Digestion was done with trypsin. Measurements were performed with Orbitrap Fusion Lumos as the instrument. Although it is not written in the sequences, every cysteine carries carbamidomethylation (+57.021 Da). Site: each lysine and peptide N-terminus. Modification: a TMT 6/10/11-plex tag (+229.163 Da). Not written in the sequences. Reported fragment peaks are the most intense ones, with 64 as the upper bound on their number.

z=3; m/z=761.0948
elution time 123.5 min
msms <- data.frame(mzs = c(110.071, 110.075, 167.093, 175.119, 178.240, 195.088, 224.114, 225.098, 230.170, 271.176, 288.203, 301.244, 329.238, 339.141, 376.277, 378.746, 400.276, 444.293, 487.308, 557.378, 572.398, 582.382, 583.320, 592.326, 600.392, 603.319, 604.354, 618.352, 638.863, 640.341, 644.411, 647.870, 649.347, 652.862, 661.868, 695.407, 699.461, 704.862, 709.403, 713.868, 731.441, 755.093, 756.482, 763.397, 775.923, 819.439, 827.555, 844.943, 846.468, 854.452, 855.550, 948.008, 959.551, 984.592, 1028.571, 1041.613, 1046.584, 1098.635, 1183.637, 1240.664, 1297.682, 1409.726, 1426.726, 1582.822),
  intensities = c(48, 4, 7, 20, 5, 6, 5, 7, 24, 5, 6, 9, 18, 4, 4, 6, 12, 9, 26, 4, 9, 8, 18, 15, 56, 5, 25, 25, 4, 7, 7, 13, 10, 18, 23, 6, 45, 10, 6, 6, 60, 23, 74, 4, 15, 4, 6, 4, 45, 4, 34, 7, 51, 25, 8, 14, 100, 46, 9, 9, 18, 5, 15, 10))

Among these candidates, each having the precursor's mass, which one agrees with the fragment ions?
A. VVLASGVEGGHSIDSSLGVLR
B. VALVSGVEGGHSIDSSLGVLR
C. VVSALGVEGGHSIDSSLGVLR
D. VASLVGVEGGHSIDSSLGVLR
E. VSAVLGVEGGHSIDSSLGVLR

Choose D, VASLVGVEGGHSIDSSLGVLR. In terms of matched b and y ions, the counts are 30 for A, 31 for B, 30 for C, 33 for D and 31 for E.

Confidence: 99%
Peak identities:
110.07  immonium H
167.09  int(GH-CO)
175.12  y1
195.09  int(GH)
225.10  int(HS)
230.17  whole tag
271.18  y2-NH3
288.20  y2
301.24  a1
329.24  b1
339.14  int(GGHS)
400.28  b2
444.29  y4
487.31  b3
557.38  y5
572.40  a4
582.38  b4-H2O
583.32  y11-H2O++
592.33  y11++
600.39  b4
618.35  b11++
640.34  y13-H2O++
644.41  y6
649.35  y13++
652.86  b12-H2O++
661.87  b12++
699.46  b5
704.86  y14-H2O++
709.40  b13-H2O++
713.87  y14++
731.44  y7
755.09  precursor-H2O+++
756.48  b6
763.40  y15++
775.92  b14++
819.44  b15++
827.56  a7
846.47  y8
855.55  b7
948.01  b18++
959.55  y9
984.59  b8
1028.57  y10-H2O
1041.61  b9
1046.58  y10
1098.64  b10
1183.64  y11
1240.66  y12
1297.68  y13
1426.73  y14
1582.82  y16